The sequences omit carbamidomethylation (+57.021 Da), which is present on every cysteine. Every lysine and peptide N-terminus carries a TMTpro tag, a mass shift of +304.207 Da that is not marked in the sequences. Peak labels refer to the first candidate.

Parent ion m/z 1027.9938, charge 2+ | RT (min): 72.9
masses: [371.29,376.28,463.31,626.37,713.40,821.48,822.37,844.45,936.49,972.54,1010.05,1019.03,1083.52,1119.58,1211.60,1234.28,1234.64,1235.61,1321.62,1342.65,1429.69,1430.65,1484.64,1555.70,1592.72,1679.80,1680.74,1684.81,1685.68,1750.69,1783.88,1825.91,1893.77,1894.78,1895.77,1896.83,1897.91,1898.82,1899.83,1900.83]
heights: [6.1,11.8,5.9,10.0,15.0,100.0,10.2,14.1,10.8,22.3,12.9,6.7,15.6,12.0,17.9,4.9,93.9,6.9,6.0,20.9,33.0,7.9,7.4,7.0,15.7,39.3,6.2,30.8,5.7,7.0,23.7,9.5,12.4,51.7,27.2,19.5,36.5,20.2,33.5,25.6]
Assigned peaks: 371.29 is y3, 821.48 is y7, 936.49 is y8, 1083.52 is y9, 1211.60 is y10, 1342.65 is y11, 1429.69 is y12, 1592.72 is y13, 1679.80 is y14, 376.28 is b1, 463.31 is b2, 626.37 is b3, 713.40 is b4, 844.45 is b5, 972.54 is b6, 1119.58 is b7, 1234.64 is b8, 1321.62 is b9, 1484.64 is b10, 1555.70 is b11, 1684.81 is b12, 1783.88 is b13, 1019.03 is prec-H2O²⁺, 822.37 is y7 M+1, 1235.61 is b8 M+1, 1430.65 is y12 M+1, 1680.74 is y14 M+1, 1685.68 is b12 M+1
Proposed sequence: ASYSMQFDSYAEVPR
Probability: 99%
Modified residues: only the fixed ones; Theoretical neutral mass: 2053.9740 Da; Protein: Elongation factor G (fusA, A0ABY3WDV1); Location: 681-695; Protein's organism: Streptomyces formicae; Measured neutral mass: 2053.973 Da

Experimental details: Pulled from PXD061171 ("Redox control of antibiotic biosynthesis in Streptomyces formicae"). The sample originates from Streptomyces formicae. Sample conditions: material: whole-cell biomass; medium: SFM agar; time: 5 days growth. Digestion was done with trypsin. The spectra come from Orbitrap Eclipse, and fragmentation was by CID. Fragment tolerance: 0.5 m/z.